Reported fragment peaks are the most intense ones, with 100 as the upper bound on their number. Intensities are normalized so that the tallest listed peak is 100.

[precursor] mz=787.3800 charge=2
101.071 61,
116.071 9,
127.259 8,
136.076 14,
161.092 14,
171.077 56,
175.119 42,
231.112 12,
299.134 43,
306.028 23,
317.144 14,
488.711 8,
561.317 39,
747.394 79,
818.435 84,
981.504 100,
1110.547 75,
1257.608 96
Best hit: STQFEYAWC[Propionamide]LVR, probability 70%; alternatively other, probability 30%
Fragment annotation: 101.071 imm(Q), 136.076 imm(Y), 161.092 a2, 171.077 b2-H2O, 175.119 y1, 299.134 b3-H2O, 317.144 b3, 561.317 y4, 747.394 y5, 818.435 y6, 981.504 y7, 1110.547 y8, 1257.608 y9

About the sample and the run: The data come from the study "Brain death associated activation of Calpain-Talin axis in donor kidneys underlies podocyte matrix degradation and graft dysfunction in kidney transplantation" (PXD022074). The sample was obtained from Homo sapiens. Conditions of this sample: run type: fraction series; material: kidney cortex biopsy, pooled; fraction: gel slice 22. Digestion protease: trypsin. Instrument: Q Exactive HF.